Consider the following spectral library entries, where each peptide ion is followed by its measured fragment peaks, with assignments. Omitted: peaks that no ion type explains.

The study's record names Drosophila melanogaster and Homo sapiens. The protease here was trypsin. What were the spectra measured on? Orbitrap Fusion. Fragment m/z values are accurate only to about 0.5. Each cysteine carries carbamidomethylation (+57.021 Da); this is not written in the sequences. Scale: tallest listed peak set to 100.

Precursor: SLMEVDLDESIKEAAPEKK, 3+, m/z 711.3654
129.13 <42> <y(1)-H2O>
147.12 <26> <y(1)>
173.08 <84> <a(2)>
201.10 <48> <b(2)>
275.12 <17> <y(2)>
501.23 <100> <y(4)>
502.14 <17> <y(4) isotope>
615.53 <11> <y(11)²⁺>
705.50 <24> <precursor-H2O³⁺>
729.40 <28> <y(13)²⁺>
772.32 <16> <y(7)>
786.98 <45> <y(14)²⁺>
836.57 <54> <y(15)²⁺>
900.68 <44> <y(8)>
901.46 <59> <y(16)²⁺>
966.64 <69> <y(17)²⁺>
Estimated probability: 0.99

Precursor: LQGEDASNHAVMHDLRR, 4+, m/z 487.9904
110.25 <35> <imm. H>
175.21 <53> <y(1)>
222.78 <100> <y(3)²⁺>
225.17 <27> <b(2)-NH3>
242.21 <28> <b(2)>
444.26 <25> <y(3)>
476.61 <21> <b(9)²⁺>
499.32 <45> <y(8)²⁺>
559.29 <25> <y(4)>
570.24 <52> <y(15)³⁺>
624.85 <44> <y(10)²⁺>
668.42 <94> <y(11)²⁺>
703.94 <63> <y(12)²⁺>
761.41 <83> <y(13)²⁺>
Estimated probability: 0.99

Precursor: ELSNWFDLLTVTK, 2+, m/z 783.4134
120.11 <59> <imm. F>
129.10 <66> <y(1)-H2O>
146.99 <51> <y(1)>
159.12 <79> <imm. W>
215.18 <83> <a(2)>
225.08 <38> <b(2)-H2O>
243.17 <40> <b(2)>
248.08 <43> <y(2)>
312.02 <36> <b(3)-H2O>
347.14 <37> <y(3)>
426.08 <34> <b(4)-H2O>
448.22 <48> <y(4)>
613.15 <38> <b(5)-NH3>
789.26 <81> <y(7)>
790.29 <43> <y(7) isotope>
936.46 <100> <y(8)>
937.39 <50> <y(8) isotope>
Estimated probability: 0.99